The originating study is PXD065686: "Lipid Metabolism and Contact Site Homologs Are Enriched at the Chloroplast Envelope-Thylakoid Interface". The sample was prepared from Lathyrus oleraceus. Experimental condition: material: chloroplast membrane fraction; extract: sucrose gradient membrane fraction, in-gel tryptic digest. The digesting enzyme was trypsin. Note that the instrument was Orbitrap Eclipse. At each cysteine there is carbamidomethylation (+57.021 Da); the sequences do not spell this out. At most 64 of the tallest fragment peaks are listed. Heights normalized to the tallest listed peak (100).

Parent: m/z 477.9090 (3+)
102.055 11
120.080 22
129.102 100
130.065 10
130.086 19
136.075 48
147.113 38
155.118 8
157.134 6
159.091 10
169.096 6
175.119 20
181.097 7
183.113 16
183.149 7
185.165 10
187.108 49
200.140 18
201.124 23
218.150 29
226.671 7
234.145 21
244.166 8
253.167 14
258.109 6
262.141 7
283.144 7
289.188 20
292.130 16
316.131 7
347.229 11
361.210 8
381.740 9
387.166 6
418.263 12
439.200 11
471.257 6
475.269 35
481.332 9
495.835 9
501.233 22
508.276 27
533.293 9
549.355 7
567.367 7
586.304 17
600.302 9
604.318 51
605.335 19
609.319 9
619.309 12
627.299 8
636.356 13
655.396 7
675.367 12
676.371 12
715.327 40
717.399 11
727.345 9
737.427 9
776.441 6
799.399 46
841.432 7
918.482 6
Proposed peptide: DVKQEDIEWAAK
Estimated probability: 99%
Other contenders: none close
Modified residues: none
Chemical formula: C63H98N16O22
Monoisotopic mass: 1430.7042 Da
Precursor mass error: +0.7 ppm
Intensity explained: 49%
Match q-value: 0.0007
Protein: ABC transporter B member 26 (KIW84_023056, A0A9D4YHW5)
Measured neutral mass: 1430.705 Da
Stretches of unproven order: D1-V2, K3-Q4
Identified fragments: 102.055 is imm E | 129.102 is y1-H2O | 130.086 is y1-NH3 | 147.113 is y1 | 159.091 is imm W | 187.108 is a2 | 200.140 is y2-H2O | 201.124 is y2-NH3 | 218.150 is y2 | 289.188 is y3 | 387.166 is EWA internal | 471.257 is b4 | 475.269 is y4 | 501.233 is KQED internal | 586.304 is y5-H2O | 600.302 is b5 | 604.318 is y5 | 609.319 is y10++ | 715.327 is b6 | 717.399 is y6